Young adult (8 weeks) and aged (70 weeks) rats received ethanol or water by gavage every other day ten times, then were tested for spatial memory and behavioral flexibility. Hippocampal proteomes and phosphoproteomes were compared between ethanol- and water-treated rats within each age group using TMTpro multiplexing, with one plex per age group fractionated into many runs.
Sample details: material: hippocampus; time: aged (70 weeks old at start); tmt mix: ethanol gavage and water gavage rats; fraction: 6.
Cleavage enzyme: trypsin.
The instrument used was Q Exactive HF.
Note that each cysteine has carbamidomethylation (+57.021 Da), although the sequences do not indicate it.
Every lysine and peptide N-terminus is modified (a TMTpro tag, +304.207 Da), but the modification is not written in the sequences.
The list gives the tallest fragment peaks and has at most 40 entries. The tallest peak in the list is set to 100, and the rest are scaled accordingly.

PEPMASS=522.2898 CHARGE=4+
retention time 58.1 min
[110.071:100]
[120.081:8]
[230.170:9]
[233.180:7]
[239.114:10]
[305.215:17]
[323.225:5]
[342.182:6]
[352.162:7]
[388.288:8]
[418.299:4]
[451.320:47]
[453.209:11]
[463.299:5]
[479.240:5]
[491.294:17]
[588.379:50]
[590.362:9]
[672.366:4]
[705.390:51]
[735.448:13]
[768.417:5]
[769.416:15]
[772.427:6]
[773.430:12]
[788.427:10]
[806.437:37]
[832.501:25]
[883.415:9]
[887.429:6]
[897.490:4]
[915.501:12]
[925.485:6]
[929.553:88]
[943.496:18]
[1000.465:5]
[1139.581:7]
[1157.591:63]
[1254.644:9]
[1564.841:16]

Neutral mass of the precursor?
Neutral mass: 2085.130 Da; formula: (m/z − 1.00728) × 4.

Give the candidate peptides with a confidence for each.
WVDTHVDPPFHK (near certain, 99%)

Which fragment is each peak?
110.071 immonium H
929.553 y5
1157.591 b7
705.390 b3
588.379 y2
451.320 y1
806.437 b4
832.501 y4
943.496 b5
491.294 b1
305.215 intact tag
735.448 y3
915.501 a5
453.209 internal VDTH
239.114 internal TH
788.427 b4-H2O
1254.644 b8
590.362 b2
120.081 immonium F
352.162 internal HVD
1139.581 b7-H2O
342.182 internal PPF
925.485 b5-H2O
479.240 internal PPFH
463.299 a1